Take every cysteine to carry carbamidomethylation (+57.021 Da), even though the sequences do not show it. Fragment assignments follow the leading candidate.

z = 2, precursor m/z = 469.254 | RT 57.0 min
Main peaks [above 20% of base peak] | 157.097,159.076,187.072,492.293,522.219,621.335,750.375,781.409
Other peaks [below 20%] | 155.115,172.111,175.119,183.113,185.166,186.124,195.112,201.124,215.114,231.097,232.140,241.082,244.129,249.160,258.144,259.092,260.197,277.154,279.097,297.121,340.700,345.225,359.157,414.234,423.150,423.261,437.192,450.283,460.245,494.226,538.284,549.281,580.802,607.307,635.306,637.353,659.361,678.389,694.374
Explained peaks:
m/z 157.097: b2
m/z 244.129: b3
m/z 260.197: y2
m/z 359.157: internal SGVD
m/z 423.261: y3
m/z 460.245: precursor-H2O 2+
m/z 538.284: y4
m/z 637.353: y5
m/z 694.374: y6
m/z 781.409: y7
Leading candidate: GVSGVDYIK, probability 99%
Mods: none | Molecular formula: C42H68N10O14 | Monoisotopic mass: 936.4916 Da | Share of listed intensity explained: 40% | Cleavages seen: 6 of 8 | Species: Aquifex aeolicus | Residues the ladder does not order: G1-V2, I8-K9

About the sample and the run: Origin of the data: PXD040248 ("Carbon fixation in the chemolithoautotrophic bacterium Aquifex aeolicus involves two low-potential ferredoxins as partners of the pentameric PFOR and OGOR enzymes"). Biological source: Aquifex aeolicus. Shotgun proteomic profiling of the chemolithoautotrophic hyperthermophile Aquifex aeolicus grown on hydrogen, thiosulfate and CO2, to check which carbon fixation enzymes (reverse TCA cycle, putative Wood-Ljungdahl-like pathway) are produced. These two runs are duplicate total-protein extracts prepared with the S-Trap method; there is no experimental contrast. Sample conditions: strain: VF5; material: cells; medium: SME mineral medium with H2/CO2 and thiosulfate; time: late exponential phase; extract: soluble fraction. The proteins underwent trypsin digestion. Acquisition: HCD on Q Exactive.